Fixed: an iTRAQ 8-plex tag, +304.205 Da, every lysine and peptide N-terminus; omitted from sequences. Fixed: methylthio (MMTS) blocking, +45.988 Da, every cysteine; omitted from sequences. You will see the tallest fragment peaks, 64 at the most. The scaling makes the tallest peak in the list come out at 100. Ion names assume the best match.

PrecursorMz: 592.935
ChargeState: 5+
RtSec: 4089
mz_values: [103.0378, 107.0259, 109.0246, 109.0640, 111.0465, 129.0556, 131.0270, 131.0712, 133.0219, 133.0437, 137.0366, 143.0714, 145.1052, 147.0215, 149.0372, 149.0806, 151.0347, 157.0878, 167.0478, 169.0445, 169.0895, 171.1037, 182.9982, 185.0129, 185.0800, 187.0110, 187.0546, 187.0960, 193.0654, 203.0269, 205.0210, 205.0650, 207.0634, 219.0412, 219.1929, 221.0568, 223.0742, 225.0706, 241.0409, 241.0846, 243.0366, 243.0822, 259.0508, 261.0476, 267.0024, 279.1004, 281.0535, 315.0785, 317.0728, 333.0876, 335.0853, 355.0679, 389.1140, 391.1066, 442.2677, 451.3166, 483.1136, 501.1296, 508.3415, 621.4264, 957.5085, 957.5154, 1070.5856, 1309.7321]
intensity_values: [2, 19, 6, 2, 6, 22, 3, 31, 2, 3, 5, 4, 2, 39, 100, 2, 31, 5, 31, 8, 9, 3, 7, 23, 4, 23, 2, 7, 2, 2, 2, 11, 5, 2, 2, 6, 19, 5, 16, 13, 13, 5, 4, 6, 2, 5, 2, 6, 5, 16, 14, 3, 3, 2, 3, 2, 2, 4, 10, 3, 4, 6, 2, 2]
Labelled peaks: 442.2677 [b(1)]; 451.3166 [y(1)]; 508.3415 [y(2)]; 621.4264 [y(3)]; 957.5154 [b(6)]; 1070.5856 [b(7)]; 1309.7321 [b(10)]
Proposed peptide: HLVMGDIPAAVNAFQEAASLLGK (prob. 90%)
PTMs: only the fixed ones | Molecular formula: C119[13C]14H218N34[15N]2O37S | Share of listed intensity explained: 5% | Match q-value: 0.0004 | Source protein: Nuclear autoantigenic sperm protein (NASP, P49321) | Location: 53-75 | Taxon: Homo sapiens | Measured neutral mass: 2959.639 Da | Order taken from the database: L2-D6, P8-A10, V11-L20

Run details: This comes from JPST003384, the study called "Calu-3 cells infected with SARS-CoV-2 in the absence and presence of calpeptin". Organism(s): Homo sapiens. Recorded for this sample: strain: Calu-3; material: cells. The protein sample was treated with trypsin for digestion. Acquisition instrument: TripleTOF 5600.